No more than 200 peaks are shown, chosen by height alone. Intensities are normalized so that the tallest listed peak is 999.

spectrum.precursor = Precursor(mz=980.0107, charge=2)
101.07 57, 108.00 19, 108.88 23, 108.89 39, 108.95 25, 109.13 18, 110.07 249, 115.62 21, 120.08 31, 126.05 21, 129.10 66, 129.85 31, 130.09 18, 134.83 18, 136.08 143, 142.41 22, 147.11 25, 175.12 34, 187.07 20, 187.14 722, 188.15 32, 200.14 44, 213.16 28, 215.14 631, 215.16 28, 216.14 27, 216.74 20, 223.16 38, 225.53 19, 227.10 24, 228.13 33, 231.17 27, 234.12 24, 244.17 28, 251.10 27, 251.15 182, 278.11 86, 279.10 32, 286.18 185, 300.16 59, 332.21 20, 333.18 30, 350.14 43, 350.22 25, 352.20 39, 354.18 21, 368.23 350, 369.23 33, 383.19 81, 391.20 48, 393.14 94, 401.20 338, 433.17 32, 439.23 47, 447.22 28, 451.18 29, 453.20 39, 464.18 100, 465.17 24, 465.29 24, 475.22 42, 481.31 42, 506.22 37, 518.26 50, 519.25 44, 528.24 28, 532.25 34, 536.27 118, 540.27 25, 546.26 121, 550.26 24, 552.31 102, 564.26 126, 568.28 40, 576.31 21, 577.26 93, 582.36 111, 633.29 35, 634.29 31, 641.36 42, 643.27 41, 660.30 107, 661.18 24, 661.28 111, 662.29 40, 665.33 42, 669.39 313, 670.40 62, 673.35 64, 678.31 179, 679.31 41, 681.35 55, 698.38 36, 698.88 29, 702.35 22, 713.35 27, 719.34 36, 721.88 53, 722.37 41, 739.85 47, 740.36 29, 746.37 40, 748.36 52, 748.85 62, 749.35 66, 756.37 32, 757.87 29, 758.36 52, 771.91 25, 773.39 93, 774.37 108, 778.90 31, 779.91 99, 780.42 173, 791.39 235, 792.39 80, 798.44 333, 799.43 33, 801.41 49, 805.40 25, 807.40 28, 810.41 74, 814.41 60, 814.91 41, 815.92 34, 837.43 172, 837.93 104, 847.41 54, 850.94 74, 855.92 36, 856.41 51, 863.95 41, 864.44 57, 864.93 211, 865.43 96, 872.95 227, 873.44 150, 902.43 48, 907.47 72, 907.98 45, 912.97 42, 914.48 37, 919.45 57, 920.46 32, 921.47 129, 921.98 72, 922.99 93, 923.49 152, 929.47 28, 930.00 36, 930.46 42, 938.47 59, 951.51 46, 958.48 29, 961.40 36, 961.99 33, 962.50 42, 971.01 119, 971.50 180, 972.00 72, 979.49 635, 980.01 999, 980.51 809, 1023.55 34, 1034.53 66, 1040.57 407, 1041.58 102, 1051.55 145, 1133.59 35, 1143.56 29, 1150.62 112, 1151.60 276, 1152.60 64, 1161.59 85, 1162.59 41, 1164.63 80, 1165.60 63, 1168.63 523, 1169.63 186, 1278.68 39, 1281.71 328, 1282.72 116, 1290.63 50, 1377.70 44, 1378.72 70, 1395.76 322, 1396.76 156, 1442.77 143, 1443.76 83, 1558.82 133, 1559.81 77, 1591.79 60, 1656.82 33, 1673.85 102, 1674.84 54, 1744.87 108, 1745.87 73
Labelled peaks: 231.17 y2+ +LV, 368.23 y3+ +H, 481.31 y4+ +L, 582.36 y5+ +T, 669.39 y6+ +S, 798.44 y7+ +E, 1040.57 y8+ +K[GG], 1168.63 y9+ +Q, 1281.71 y10+ +I, 641.36 y10++, 1395.76 y11+ +N, 698.38 y11++, 1558.82 y12+ +Y, 779.91 y12++, 1673.85 y13+ +D, 837.43 y13++, 1744.87 y14+ +A, 872.95 y14++, 215.14 b2+ +TL, 286.18 b3+ +A, 401.20 b4+ +D, 564.26 b5+ +Y, 678.31 b6+ +N, 791.39 b7+ +I, 919.45 b8+ +Q, 1161.59 b9+ +K[GG], 1290.63 b10+ +E, 739.85 b12++ +ST, 1591.79 b13+ +L, 864.93 b14++ +H, 921.47 b15++ +L, 213.16 y2-H2O+, 350.22 y3-H2O+, 780.42 y7-H2O+, 1023.55 y8-NH3+, 1150.62 y9-H2O+, 1151.60 y9-NH3+, 576.31 y9-NH3++, 1378.72 y11-NH3+, 1656.82 y13-NH3+, 864.44 y14-NH3++, 383.19 b4-H2O+, 546.26 b5-H2O+, 660.30 b6-H2O+, 661.28 b6-NH3+, 773.39 b7-H2O+, 774.37 b7-NH3+, 902.43 b8-NH3+, 855.92 b14-H2O++, 856.41 b14-NH3++, 912.97 b15-NH3++, 187.14 a2+, 536.27 a5+, 1133.59 a9+, 971.01 p-H2O++, 971.50 p-NH3++, 980.01 p++, 187.07 internal AD, 200.14 internal NI-CO, 223.16 internal LH-CO, 228.13 internal NI, 251.10 internal DY-CO, 251.15 internal LH, 278.11 internal YN, 279.10 internal DY, 300.16 internal LAD, 350.14 internal ADY, 352.20 internal TLH, 391.20 internal YNI, 393.14 internal DYN, 439.23 internal STLH, 464.18 internal ADYN, 506.22 internal DYNI, 519.25 internal YNIQ, 101.07 Imm-Q, 110.07 Imm-H, 136.08 Imm-Y, 188.15 a2+ isotope, 216.14 b2+ isotope, 369.23 y3+ isotope, 670.40 y6+ isotope, 679.31 b6+ isotope, 698.88 y11++ isotope, 740.36 b12++ isotope, 792.39 b7+ isotope, 799.43 y7+ isotope, 837.93 y13++ isotope, 865.43 b14++ isotope, 873.44 y14++ isotope, 920.46 b8+ isotope, 972.00 p-NH3++ isotope, 980.51 p++ isotope, 1041.58 y8+ isotope, 1152.60 y9-NH3+ isotope, 1162.59 b9+ isotope, 1169.63 y9+ isotope, 1282.72 y10+ isotope, 1396.76 y11+ isotope, 1745.87 y14+ isotope
Leading candidate: TLADYNIQK[GG]ESTLHLV
Reliability: secure
Formula: C86H139N23O29
Monoisotopic mass: 1958.0109 Da
Error: -2.1 ppm
Backbone bonds with an ion: 14 of 15
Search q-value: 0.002
Cleavage: one end was not made by the enzyme
Residues the ladder does not order: T1-L2

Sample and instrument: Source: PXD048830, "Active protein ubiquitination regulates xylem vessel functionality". Sample: Arabidopsis thaliana. Experimental condition: material: seedling; treatment: dexamethasone (DEX); dose: 10 uM; time: 6 h; medium: Murashige and Skoog medium; extract: ubiquitin remnant (K-ε-GG) peptide immunoprecipitation. Protein digestion was performed with trypsin. The instrument in this experiment was Q Exactive Plus; ions were fragmented by HCD.